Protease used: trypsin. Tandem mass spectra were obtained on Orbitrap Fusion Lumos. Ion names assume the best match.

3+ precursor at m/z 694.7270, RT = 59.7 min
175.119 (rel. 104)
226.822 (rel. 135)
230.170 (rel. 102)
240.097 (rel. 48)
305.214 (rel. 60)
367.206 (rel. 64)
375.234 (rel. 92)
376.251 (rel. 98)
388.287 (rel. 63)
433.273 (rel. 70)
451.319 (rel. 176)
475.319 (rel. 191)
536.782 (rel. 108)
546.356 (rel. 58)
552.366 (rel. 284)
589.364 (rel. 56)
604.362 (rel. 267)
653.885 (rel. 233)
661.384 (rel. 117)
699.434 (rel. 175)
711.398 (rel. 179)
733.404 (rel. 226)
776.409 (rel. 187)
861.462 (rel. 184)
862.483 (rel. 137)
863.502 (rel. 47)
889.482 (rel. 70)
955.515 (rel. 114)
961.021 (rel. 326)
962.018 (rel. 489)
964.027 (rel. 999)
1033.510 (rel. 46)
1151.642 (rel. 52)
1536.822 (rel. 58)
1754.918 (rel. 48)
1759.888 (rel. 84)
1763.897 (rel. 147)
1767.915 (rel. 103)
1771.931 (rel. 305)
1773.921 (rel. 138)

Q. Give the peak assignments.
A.
175.119  y1 +R
375.234  y3 +SI
589.364  y7^2
653.885  y8^2 +E
711.398  y9^2 +D
1536.822  y10 +D
433.273  b2 +(+304.21)-GA
546.356  b3 +L
661.384  b4 +D
776.409  b5 +D
1033.510  b7 +EQ
889.482  b11-NH3^2
305.214  tag ion

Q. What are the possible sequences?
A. (+304.21)-GALDDEQLK(+304.21)ESIR - confident
Likely interfering peptide: (+304.21)-AVEEQQTEYFTK(+304.21) (3+), giving y1 451.319, b2 475.319, y2 552.366, b3 604.362, y3 699.434, b4 733.404, b5 861.462